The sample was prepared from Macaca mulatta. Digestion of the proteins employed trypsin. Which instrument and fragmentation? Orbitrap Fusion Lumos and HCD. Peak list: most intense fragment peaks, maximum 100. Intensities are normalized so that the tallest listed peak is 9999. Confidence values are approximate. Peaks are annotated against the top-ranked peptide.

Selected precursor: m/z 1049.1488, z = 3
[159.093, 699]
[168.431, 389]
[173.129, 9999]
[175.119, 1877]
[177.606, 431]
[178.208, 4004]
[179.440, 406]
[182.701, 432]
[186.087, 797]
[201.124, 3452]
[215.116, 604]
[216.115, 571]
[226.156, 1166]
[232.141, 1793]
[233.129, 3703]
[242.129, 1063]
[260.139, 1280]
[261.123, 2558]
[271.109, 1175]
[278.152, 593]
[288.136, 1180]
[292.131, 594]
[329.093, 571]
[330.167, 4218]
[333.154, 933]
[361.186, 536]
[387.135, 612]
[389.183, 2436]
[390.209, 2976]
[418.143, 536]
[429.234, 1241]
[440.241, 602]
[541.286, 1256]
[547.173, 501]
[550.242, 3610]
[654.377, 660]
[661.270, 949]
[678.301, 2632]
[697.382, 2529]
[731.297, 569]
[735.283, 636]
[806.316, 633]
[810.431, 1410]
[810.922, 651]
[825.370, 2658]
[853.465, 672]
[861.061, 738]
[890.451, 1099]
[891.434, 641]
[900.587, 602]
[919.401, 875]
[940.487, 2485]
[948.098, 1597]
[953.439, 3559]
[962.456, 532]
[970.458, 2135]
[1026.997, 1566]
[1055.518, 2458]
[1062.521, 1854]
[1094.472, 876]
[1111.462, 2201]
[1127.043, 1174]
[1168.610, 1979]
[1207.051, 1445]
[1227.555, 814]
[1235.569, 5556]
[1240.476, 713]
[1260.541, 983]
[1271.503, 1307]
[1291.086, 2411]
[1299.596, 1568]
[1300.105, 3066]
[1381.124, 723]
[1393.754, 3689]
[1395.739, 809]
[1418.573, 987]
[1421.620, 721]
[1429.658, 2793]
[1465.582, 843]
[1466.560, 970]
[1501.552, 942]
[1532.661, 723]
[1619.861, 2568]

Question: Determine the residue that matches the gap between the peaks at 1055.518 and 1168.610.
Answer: The observed gap, 113.092, agrees with the residue mass of leucine or isoleucine (L/I), 113.084.

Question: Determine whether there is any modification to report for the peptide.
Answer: Yes: carbamidomethylation on C7, carbamidomethylation on C11 and carbamidomethylation on C12.

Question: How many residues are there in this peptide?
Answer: 26 residues long.

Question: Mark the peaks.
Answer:
175.119: y1 +R
440.241: y3 +QH
541.286: y4 +T
654.377: y5 +I
853.465: y7 +AQ
940.487: y8 +S
1055.518: y9 +D
1168.610: y10 +L
1393.754: y12 +PK
697.382: y12++
1619.861: y14 +PE
810.431: y14++
890.451: y15++ +C(+57.02)
970.458: y16++ +C(+57.02)
1026.997: y17++ +L
1062.521: y18++ +A
1127.043: y19++ +E
1207.051: y20++ +C(+57.02)
1235.569: y21++ +G
1299.596: y22++ +Q
1381.124: y23++ +Y
1429.658: y24++ +P
953.439: y24+++
288.136: b2 +WT
1291.086: y22-NH3++
1094.472: b18-H2O++
260.139: a2
387.135: C(+57.02)PE internal
389.183: PYQ internal
418.143: GC(+57.02)EA internal
735.283: PYQGC(+57.02)E internal
159.093: W immonium
1300.105: y22++ iso1

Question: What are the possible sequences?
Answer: WTPYQGC(+57.02)EALC(+57.02)C(+57.02)PEPKLDSAQITQHR
Reliability: near certain, 99%
Other candidates: nothing close